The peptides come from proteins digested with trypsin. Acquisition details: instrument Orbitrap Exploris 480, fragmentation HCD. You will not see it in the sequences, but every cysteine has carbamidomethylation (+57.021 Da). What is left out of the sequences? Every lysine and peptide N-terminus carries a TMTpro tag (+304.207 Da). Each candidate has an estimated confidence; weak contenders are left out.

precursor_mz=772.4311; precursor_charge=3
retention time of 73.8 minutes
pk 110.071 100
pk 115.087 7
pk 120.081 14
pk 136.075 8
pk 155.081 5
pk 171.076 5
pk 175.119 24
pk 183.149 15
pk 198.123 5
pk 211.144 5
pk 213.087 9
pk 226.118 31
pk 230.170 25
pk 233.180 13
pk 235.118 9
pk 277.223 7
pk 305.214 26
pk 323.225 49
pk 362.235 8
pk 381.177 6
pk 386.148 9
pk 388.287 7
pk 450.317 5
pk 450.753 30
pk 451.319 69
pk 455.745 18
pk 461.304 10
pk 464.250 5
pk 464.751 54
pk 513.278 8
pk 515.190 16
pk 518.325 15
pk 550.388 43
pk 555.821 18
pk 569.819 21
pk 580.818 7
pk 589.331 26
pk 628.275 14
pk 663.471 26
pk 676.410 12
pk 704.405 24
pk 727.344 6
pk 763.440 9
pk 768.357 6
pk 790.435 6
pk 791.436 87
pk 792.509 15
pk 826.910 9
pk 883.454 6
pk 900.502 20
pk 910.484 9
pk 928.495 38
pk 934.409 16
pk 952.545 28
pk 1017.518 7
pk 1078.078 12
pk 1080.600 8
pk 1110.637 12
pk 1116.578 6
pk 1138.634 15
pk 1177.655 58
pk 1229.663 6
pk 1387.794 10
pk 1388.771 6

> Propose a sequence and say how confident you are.
1) GVGWSHPLPQCEIVK (prob. 99%)

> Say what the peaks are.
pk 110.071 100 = immonium H
pk 115.087 7 = ?
pk 120.081 14 = ?
pk 136.075 8 = ?
pk 155.081 5 = ?
pk 171.076 5 = ?
pk 175.119 24 = ?
pk 183.149 15 = int. PL-CO
pk 198.123 5 = int. PQ-CO
pk 211.144 5 = int. PL
pk 213.087 9 = ?
pk 226.118 31 = int. PQ
pk 230.170 25 = ?
pk 233.180 13 = ?
pk 235.118 9 = int. HP
pk 277.223 7 = ?
pk 305.214 26 = tag ion
pk 323.225 49 = ?
pk 362.235 8 = b1
pk 381.177 6 = ?
pk 386.148 9 = int. PQC
pk 388.287 7 = ?
pk 450.317 5 = ?
pk 450.753 30 = ?
pk 451.319 69 = y1
pk 455.745 18 = b6-H2O^2+
pk 461.304 10 = b2
pk 464.250 5 = ?
pk 464.751 54 = b6^2+
pk 513.278 8 = b7^2+
pk 515.190 16 = int. PQCE
pk 518.325 15 = b3
pk 550.388 43 = y2
pk 555.821 18 = ?
pk 569.819 21 = b8^2+
pk 580.818 7 = y7-NH3^2+
pk 589.331 26 = y7^2+
pk 628.275 14 = int. PQCEI
pk 663.471 26 = y3
pk 676.410 12 = a4
pk 704.405 24 = b4
pk 727.344 6 = int. PQCEIV
pk 763.440 9 = a5
pk 768.357 6 = ?
pk 790.435 6 = ?
pk 791.436 87 = b5
pk 792.509 15 = y4
pk 826.910 9 = b12^2+
pk 883.454 6 = b13^2+
pk 900.502 20 = a6
pk 910.484 9 = b6-H2O
pk 928.495 38 = b6
pk 934.409 16 = ?
pk 952.545 28 = y5
pk 1017.518 7 = ?
pk 1078.078 12 = ?
pk 1080.600 8 = y6
pk 1110.637 12 = a8
pk 1116.578 6 = ?
pk 1138.634 15 = b8
pk 1177.655 58 = y7
pk 1229.663 6 = ?
pk 1387.794 10 = y9
pk 1388.771 6 = ?